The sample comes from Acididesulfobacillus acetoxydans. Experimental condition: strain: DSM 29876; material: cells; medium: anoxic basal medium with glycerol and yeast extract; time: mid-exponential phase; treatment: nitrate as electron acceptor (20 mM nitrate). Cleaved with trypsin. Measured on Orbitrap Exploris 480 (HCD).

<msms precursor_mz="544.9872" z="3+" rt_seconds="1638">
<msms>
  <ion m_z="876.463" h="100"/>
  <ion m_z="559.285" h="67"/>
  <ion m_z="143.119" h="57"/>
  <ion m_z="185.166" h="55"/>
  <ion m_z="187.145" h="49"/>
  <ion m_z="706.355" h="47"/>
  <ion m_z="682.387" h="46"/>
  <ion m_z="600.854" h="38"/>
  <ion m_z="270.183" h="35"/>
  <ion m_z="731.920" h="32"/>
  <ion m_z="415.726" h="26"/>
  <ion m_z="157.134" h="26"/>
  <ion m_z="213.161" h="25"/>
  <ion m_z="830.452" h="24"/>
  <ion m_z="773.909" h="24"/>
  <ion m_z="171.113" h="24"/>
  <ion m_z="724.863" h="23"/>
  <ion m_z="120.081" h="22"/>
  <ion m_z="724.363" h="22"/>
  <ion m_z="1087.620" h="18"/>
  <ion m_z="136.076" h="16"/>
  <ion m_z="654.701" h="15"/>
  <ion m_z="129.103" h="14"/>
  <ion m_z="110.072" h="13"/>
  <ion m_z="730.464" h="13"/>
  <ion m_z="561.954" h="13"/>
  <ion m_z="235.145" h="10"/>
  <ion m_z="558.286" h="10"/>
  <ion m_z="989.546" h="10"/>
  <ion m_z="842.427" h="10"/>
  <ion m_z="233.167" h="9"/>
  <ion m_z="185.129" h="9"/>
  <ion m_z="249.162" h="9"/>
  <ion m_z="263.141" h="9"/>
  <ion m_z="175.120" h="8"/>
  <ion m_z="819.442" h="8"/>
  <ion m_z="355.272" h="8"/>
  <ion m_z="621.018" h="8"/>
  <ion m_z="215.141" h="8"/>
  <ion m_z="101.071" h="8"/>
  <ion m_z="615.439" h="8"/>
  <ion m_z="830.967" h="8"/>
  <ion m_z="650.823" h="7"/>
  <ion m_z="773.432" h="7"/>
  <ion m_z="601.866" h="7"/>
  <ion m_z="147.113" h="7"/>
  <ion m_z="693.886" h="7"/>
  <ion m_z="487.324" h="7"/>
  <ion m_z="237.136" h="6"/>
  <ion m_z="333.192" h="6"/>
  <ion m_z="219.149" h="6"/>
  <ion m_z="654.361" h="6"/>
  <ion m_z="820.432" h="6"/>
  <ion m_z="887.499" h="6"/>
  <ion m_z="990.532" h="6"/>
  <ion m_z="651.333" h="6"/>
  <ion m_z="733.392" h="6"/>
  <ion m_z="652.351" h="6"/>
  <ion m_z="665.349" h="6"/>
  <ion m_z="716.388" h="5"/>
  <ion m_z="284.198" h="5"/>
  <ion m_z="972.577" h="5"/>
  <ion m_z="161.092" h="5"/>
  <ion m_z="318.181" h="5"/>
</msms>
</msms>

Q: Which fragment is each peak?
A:
- y1 +K, 147.113
- y5, 615.439
- y6 +D, 730.464
- y8 +EI, 972.577
- y9 +D, 1087.620
- y10^2+ +I, 600.854
- y11^2+ +Y, 682.387
- y12^2+ +V, 731.920
- b2 +GI, 171.113
- b3 +V, 270.183
- y1-H2O, 129.103
- a2, 143.119
- imm. Y, 136.076

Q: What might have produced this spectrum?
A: GIVYIDEIDKIARK
Assignment confidence: 99%
Other contenders: none close

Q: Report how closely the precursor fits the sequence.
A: Theoretical m/z = 544.9822, thus error = +9.2 ppm.

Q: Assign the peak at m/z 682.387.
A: The m/z 682.387 peak is y11^2+, meaning the last 11 residues (YIDEIDKIARK), charge 2+.

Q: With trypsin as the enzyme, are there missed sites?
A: The peptide has 2, after K10 and R13.

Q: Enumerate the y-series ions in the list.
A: y1, y5, y6, y8, y9, y10, y11 and y12.